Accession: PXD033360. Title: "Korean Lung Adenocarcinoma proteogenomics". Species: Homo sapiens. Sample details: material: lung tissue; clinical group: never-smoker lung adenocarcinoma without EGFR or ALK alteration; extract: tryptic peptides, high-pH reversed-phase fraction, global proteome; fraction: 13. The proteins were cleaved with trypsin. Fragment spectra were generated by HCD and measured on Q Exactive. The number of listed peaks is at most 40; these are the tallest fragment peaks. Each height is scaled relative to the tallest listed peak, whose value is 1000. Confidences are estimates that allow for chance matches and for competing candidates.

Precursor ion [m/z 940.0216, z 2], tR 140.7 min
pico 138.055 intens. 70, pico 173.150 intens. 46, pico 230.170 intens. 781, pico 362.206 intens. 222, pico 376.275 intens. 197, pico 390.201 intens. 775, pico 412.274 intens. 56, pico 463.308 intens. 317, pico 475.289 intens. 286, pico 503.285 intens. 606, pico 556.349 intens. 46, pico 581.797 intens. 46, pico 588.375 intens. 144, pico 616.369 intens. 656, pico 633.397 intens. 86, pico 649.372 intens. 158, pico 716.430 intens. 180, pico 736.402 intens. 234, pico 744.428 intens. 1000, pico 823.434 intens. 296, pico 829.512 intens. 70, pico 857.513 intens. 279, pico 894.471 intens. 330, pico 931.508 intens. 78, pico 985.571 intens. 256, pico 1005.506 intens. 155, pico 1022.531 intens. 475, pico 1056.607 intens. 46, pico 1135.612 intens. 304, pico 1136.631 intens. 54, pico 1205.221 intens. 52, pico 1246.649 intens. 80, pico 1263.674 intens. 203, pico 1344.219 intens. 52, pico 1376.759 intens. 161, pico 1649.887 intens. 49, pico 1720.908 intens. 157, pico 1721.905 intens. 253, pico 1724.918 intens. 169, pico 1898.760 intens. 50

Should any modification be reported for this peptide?
Yes. What should be reported: a TMT 6/10/11-plex tag on the N-terminus, carbamidomethylation on C1 and a TMT 6/10/11-plex tag on K13.

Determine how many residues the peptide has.
The peptide has 13 residues.

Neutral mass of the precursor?
1878.029 Da, obtained as 2 × (m/z − 1.00728).

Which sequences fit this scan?
[TMT6plex]-C[Carbamidomethyl]LLQIQASSGESK[TMT6plex] (99%)

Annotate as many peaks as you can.
  230.17 cleaved tag
  362.21 a1
  376.28 y1
  390.20 b1
  463.31 y2
  475.29 a2
  503.29 b2
  588.38 a3
  616.37 b3
  649.37 y4
  716.43 a4
  736.40 y5
  744.43 b4
  823.43 y6
  829.51 a5
  857.51 b5
  894.47 y7
  931.51 prec-NH3 2+
  985.57 b6
  1005.51 y8-NH3
  1022.53 y8
  1056.61 b7
  1135.61 y9
  1246.65 y10-NH3
  1263.67 y10
  1376.76 y11